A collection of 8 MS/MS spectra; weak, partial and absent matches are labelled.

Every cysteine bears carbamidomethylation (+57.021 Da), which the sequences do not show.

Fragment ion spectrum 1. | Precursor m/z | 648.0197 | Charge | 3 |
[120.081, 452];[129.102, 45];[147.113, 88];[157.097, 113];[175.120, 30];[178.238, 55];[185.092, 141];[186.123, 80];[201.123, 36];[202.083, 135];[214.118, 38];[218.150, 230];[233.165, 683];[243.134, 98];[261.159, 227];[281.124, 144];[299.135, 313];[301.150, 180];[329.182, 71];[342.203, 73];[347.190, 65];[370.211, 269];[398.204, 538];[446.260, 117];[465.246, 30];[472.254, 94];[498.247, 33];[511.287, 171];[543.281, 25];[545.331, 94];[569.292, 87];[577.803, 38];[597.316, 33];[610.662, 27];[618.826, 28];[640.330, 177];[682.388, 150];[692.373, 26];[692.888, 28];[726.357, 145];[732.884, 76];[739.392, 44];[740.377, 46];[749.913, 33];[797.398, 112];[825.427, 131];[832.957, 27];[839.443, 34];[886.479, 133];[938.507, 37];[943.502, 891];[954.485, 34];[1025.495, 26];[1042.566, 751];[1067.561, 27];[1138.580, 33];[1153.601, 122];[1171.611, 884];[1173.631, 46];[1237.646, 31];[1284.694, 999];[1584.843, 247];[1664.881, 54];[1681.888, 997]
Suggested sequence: LFPSNVIEVGGFHVVEAK [very high]
Precursor mass error: +0.7 ppm; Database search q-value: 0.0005; Organism: Trichoplusia ni; Order not shown by the fragments: L1-F2, S4-V6, G11-F12
Peak assignments: 120.081 immonium F | 129.102 y1-H2O | 147.113 y1 | 157.097 int(VG) | 185.092 int(PS) | 186.123 int(NV-CO) | 201.123 y2-NH3 | 202.083 int(SN) | 214.118 int(NV) | 218.150 y2 | 233.165 a2 | 243.134 int(IE) | 261.159 b2 | 281.124 int(PSN-H2O) | 299.135 int(PSN) | 301.150 int(SNV) | 329.182 y3-H2O | 342.203 int(VIE) | 347.190 y3 | 398.204 int(PSNV) | 446.260 y4 | 465.246 int(HVVE) | 472.254 y9^2 | 511.287 int(PSNVI) | 545.331 y5 | 640.330 int(PSNVIE) | 682.388 y6 | 886.479 y8 | 943.502 y9 | 1042.566 y10 | 1153.601 y11-H2O | 1171.611 y11 | 1284.694 y12 | 1584.843 y15 | 1681.888 y16

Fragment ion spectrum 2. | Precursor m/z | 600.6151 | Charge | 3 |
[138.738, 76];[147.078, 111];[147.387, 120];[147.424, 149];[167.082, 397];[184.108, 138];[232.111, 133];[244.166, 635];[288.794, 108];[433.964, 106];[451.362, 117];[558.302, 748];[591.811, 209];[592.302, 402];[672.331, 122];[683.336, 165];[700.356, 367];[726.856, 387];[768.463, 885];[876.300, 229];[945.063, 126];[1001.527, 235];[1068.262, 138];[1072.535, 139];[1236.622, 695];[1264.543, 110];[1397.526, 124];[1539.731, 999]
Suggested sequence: QMSSESEDHPVLSQPK via the M+1 peak [high]
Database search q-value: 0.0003; Organism: Trichoplusia ni; Order not shown by the fragments: Q1-M2, S6-H9, P10-Q14, P15-K16
Peak assignments: 232.111 a2 | 244.166 y2 | 683.336 y12^2 | 726.856 y13^2 | 768.463 y7 | 876.300 b8-H2O | 1236.622 y11 | 1539.731 y14

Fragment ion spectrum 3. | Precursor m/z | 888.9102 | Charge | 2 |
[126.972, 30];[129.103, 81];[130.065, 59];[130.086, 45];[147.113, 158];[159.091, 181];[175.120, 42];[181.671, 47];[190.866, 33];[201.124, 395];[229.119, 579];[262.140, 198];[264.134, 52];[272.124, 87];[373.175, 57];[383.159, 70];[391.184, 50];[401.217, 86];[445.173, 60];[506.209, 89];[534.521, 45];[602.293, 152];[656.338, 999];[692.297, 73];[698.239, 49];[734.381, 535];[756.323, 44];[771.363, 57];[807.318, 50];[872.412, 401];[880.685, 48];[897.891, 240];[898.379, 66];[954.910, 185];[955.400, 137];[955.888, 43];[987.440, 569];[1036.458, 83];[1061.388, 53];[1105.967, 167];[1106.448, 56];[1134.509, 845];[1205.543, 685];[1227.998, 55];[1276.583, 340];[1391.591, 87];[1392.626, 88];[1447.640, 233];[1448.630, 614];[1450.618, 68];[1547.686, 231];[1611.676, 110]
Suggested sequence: VEVGDAAFDTDGPTPER via the M+1 peak [very high]
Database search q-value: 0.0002; Organism: Trichoplusia ni; Order not shown by the fragments: V1-E2, G4-D5, G12-T14, P15-E16
Peak assignments: 175.120 y1 | 201.124 a2 | 229.119 b2 | 272.124 int(VGD) | 401.217 y3 | 656.338 y6 | 771.363 y7 | 872.412 y8 | 987.440 y9 | 1134.509 y10 | 1205.543 y11 | 1276.583 y12 | 1448.630 y14 | 1547.686 y15

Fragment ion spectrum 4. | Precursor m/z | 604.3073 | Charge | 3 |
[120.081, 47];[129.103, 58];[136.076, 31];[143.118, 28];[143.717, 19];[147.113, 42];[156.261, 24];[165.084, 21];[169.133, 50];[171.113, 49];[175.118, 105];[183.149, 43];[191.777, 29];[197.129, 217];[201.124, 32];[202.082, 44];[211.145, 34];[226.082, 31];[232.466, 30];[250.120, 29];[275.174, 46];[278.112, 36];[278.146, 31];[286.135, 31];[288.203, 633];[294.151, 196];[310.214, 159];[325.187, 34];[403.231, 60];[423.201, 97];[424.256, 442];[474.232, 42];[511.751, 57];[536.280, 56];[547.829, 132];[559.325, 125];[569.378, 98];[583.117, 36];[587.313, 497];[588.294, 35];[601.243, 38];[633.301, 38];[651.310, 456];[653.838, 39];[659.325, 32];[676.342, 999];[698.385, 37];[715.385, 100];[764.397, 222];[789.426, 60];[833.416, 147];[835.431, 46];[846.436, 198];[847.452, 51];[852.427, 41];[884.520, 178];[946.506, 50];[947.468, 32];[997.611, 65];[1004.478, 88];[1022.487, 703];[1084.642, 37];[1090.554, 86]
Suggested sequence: VADHIDISNGLAW[Oxidation]DLR [moderate]
Peak assignments: 143.118 a2 | 171.113 b2 | 175.118 y1 | 201.124 int(IS) | 202.082 int(SN) | 286.135 b3 | 288.203 y2 | 294.151 y4-H2O^2 | 403.231 y3 | 423.201 b4 | 474.232 b9-H2O^2 | 511.751 b10^2 | 536.280 b5 | 633.301 b6-H2O | 651.310 b6 | 659.325 y5-NH3 | 676.342 y5 | 764.397 b7 | 789.426 y6 | 833.416 b8-H2O | 846.436 y7 | 947.468 b9-H2O | 1004.478 b10-H2O | 1022.487 b10

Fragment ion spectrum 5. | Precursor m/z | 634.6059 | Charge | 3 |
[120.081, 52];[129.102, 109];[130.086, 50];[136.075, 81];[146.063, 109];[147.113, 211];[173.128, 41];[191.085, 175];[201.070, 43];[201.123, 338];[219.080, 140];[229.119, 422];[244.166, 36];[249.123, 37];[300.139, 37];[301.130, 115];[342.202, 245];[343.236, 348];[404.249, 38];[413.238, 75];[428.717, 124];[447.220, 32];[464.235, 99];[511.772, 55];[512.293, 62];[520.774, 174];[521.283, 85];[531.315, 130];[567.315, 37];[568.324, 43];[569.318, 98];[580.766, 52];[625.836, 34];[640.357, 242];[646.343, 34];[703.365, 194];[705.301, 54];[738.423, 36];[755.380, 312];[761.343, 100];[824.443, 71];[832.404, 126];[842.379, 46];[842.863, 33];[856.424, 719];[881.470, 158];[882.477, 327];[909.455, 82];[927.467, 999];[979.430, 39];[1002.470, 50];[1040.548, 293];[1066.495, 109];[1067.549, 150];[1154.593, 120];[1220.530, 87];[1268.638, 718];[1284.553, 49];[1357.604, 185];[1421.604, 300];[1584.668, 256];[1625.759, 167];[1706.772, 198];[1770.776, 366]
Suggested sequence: MSVYHW[Dioxidation]SM[Oxidation]EGDSTPVK [high]
Precursor mass error: -0.7 ppm; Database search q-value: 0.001; Order not shown by the fragments: W6-S7, S12-T13, P14-V15
Peak assignments: 129.102 y1-H2O | 130.086 y1-NH3 | 136.075 immonium Y | 147.113 y1 | 191.085 a2 | 201.070 b2-H2O | 219.080 b2 | 300.139 b3-H2O | 343.236 y3 | 531.315 y5 | 646.343 y6 | 703.365 y7 | 832.404 y8 | 842.379 y14^2 | 979.430 y9 | 1002.470 y10-CH4SO | 1284.553 y11 | 1357.604 y12-CH4SO | 1421.604 y12 | 1584.668 y13 | 1706.772 y15-CH4SO | 1770.776 y15

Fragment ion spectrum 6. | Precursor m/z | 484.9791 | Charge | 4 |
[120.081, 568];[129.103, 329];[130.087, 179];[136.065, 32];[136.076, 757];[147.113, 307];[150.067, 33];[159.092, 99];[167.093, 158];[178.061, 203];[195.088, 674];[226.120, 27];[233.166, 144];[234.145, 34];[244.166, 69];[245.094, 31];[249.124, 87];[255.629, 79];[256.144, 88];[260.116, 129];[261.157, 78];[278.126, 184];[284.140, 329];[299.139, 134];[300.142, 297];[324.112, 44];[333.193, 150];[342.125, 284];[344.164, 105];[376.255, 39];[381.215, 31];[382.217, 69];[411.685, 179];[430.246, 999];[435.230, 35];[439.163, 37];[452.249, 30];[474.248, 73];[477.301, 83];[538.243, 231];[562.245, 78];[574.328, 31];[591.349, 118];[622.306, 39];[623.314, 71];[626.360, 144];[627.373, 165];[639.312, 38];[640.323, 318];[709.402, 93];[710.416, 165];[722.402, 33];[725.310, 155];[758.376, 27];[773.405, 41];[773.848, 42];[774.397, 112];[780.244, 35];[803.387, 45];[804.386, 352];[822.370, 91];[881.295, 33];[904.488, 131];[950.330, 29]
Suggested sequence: LFEDDAHDDTSVNTTKK via the M+1 peak [high]
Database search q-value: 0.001; Organism: Trichoplusia ni; Order not shown by the fragments: L1-F2, D4-A6, H7-V12, T15-K16
Peak assignments: 120.081 immonium F | 129.103 y1-H2O | 130.087 y1-NH3 | 147.113 y1 | 233.166 a2 | 261.157 b2 | 376.255 y3 | 477.301 y4 | 574.328 y5-NH3 | 591.349 y5 | 623.314 y11^2 | 773.848 y14^2

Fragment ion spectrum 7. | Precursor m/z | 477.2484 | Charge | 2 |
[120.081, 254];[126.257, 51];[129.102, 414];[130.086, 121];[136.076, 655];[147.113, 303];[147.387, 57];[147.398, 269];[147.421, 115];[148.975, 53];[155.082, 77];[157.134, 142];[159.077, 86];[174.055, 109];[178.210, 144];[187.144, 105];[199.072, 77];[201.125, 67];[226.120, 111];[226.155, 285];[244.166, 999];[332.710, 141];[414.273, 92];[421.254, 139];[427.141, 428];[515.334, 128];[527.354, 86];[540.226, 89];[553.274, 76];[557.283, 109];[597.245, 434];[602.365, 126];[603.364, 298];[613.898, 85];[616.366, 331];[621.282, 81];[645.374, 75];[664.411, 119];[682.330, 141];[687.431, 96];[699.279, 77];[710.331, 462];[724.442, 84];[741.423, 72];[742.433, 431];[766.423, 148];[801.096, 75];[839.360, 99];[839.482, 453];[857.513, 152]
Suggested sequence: CEHLGLPK [very high]
Precursor mass error: +2.3 ppm; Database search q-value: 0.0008; Order not shown by the fragments: C1-E2
Peak assignments: 129.102 y1-H2O | 130.086 y1-NH3 | 147.113 y1 | 226.155 y2-H2O | 244.166 y2 | 332.710 y6^2 | 414.273 y4 | 421.254 int(HLGL) | 427.141 b3 | 527.354 y5 | 540.226 b4 | 597.245 b5 | 664.411 y6 | 682.330 a6 | 710.331 b6

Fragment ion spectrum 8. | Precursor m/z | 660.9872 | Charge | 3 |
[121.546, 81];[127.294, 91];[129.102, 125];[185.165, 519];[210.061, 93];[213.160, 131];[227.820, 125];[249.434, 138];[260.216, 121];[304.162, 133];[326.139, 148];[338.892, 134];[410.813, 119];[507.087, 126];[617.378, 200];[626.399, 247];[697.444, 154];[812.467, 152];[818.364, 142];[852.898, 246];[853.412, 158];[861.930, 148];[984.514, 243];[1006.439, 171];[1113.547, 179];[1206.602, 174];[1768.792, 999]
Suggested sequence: VLDQQM[Oxidation]HEGN[Deamidated]DAPLLQR [high]
Precursor mass error: +1.4 ppm; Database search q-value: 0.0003; Order not shown by the fragments: V1-L2, D3-H7, G9-N10, P13-R17
Peak assignments: 185.165 a2 | 213.160 b2 | 626.399 y5 | 697.444 y6 | 812.467 y7 | 984.514 y9 | 1113.547 y10 | 1768.792 y15

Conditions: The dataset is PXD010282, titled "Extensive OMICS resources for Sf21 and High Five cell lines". Organisms in this study: Spodoptera frugiperda and Trichoplusia ni. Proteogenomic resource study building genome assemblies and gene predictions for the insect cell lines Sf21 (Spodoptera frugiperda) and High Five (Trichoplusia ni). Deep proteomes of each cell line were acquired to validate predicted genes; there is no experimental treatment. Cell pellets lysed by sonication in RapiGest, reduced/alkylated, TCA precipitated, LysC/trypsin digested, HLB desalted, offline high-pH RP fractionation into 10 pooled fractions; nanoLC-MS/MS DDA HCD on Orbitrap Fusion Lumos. enzyme=trypsin. Fragment peaks have been charge-reduced to 1+ wherever their charge could be determined.